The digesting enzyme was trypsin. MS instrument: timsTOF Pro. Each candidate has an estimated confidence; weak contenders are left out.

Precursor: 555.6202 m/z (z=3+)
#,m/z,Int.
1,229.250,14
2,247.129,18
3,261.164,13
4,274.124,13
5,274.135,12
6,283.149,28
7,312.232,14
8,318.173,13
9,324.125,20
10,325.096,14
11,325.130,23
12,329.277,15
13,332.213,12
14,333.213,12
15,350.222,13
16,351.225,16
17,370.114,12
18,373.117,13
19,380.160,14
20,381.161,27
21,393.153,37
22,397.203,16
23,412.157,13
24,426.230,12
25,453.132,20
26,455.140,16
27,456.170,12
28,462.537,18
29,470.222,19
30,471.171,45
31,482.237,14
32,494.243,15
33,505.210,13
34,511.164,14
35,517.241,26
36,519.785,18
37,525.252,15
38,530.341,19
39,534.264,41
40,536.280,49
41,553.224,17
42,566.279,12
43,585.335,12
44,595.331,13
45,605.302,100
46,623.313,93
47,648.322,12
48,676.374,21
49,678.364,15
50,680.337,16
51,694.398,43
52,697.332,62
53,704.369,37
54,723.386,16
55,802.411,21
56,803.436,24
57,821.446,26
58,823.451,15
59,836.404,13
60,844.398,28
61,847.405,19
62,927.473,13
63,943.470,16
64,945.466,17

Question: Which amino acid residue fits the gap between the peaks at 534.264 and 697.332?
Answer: The observed gap, 163.068, agrees with the residue mass of tyrosine (Y), 163.063.

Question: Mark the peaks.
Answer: 534.264 -> y4 | 697.332 -> y5 +Y | 844.398 -> y6 +F | 943.470 -> y7 +V | 350.222 -> b3 +VLH | 536.280 -> b5 +GE | 623.313 -> b6 +S | 821.446 -> b8 +VV | 517.241 -> y4-NH3 | 332.213 -> b3-H2O | 605.302 -> b6-H2O | 704.369 -> b7-H2O | 803.436 -> b8-H2O | 471.171 -> internal FYC(+57.02)

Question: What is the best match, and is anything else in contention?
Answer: VLHGESVVFYC(+57.02)LNK - very strong

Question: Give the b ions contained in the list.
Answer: b3, b5, b6 and b8.

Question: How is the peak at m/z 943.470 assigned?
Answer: It is y7 at m/z 943.470: the last 7 residues (VFYCLNK), charge 1+.

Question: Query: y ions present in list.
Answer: y4, y5, y6 and y7.